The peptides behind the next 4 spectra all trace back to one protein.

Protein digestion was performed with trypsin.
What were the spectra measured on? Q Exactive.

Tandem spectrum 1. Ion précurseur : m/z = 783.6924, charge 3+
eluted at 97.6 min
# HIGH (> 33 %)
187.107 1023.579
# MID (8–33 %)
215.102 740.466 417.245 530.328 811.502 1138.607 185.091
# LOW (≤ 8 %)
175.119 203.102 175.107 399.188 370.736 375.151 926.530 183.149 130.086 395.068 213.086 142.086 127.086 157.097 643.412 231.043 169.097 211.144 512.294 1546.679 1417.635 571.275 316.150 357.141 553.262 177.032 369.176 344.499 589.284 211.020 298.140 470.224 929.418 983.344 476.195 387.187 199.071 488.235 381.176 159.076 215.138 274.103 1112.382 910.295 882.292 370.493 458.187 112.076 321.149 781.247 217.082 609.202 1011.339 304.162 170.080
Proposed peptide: DVTTGDTLC(gsh)DPDAPIILER (prob. 90%)
Peak labels: 159.076 = TG internal, 169.097 = AP internal, 175.107 = TT-CO internal, 175.119 = y1, 183.149 = PI-CO internal, 185.091 = DP-CO internal, 187.107 = a2, 199.071 = DT-H2O internal, 203.102 = TT internal, 211.144 = PI internal, 213.086 = DP internal, 215.102 = b2, 215.138 = TL internal, 217.082 = DT internal, 274.103 = TGD internal, 298.140 = b3-H2O, 304.162 = y2, 316.150 = b3, 370.736 = y6^2+, 375.151 = TTGD internal, 381.176 = PDAP internal, 387.187 = GDTL internal, 399.188 = b4-H2O, 417.245 = y3, 512.294 = y9^2+, 530.328 = y4, 643.412 = y5, 740.466 = y6, 811.502 = y7, 926.530 = y8, 929.418 = y14-H2O^2+, 1023.579 = y9, 1138.607 = y10, 1546.679 = y11

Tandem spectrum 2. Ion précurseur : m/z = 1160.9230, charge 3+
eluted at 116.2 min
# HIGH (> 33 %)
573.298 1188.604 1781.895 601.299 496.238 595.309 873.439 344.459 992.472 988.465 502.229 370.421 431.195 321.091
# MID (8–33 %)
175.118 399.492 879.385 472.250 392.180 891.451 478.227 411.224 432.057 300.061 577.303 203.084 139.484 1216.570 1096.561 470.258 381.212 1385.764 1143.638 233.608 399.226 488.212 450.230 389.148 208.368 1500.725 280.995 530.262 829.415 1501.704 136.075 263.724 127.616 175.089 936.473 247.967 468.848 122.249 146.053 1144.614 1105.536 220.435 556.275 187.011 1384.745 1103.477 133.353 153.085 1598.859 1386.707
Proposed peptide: AMLDAVIDYLPSPVDVPAINGILDDGKDTPAER (prob. 99%)
Peak labels: 136.075 = imm. Y, 175.089 = a2, 175.118 = y1, 203.084 = b2, 381.212 = PSPV internal, 392.180 = IDY internal, 411.224 = PVDV internal, 431.195 = b4, 472.250 = y4, 496.238 = PSPVD internal, 502.229 = b5, 556.275 = y5-NH3, 573.298 = y5, 595.309 = PSPVDV internal, 601.299 = b6, 829.415 = b8, 873.439 = y8, 891.451 = y17^2+, 988.465 = y9, 992.472 = b9, 1096.561 = y21^2+, 1188.604 = y23^2+, 1216.570 = y11, 1500.725 = y14, 1781.895 = y17

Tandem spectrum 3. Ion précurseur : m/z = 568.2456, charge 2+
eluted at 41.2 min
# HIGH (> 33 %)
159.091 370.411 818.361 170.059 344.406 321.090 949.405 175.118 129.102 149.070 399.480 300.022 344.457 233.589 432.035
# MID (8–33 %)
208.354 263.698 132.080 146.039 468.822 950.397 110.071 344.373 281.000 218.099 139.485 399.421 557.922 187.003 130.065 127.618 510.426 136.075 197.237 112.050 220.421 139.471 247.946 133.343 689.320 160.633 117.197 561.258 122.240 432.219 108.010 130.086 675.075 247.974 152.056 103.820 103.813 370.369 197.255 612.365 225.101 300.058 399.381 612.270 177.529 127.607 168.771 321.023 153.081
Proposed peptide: WMEQEQER (prob. 99%)
Peak labels: 159.091 = imm. W, 175.118 = y1, 432.219 = y3, 561.258 = y4, 689.320 = y5, 818.361 = y6, 949.405 = y7

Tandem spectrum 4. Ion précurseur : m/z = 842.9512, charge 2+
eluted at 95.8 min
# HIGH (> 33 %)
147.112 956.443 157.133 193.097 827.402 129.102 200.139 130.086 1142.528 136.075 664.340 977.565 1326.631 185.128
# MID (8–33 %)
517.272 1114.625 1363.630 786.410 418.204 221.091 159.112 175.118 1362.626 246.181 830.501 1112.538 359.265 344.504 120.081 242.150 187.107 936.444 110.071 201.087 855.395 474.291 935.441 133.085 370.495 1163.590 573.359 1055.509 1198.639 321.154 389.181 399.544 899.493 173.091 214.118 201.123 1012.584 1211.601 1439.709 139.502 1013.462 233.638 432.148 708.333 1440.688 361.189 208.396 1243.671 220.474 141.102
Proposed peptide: AIGAEEHFTGVVDLVK (prob. 99%)
Peak labels: 110.071 = imm. H, 120.081 = imm. F, 129.102 = y1-H2O, 130.086 = y1-NH3, 147.112 = y1, 157.133 = a2, 173.091 = AE-CO internal, 185.128 = b2, 201.087 = AE internal, 242.150 = b3, 246.181 = y2, 359.265 = y3, 474.291 = y4, 573.359 = y5, 708.333 = b7, 827.402 = a8, 830.501 = y8, 855.395 = b8, 956.443 = b9, 977.565 = y9, 1013.462 = b10, 1112.538 = b11, 1114.625 = y10, 1211.601 = b12, 1243.671 = y11, 1326.631 = b13, 1439.709 = b14

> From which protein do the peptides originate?
Elongation factor G (fusA, P0A6N0, Escherichia coli).

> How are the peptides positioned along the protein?
WMEQEQER (52-59), AIGAEEHFTGVVDLVK (172-187), AMLDAVIDYLPSPVDVPAINGILDDGKDTPAER (277-309), DVTTGDTLCDPDAPIILER (390-408).

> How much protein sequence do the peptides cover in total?
Sequence coverage is 11% (76 of 704 residues).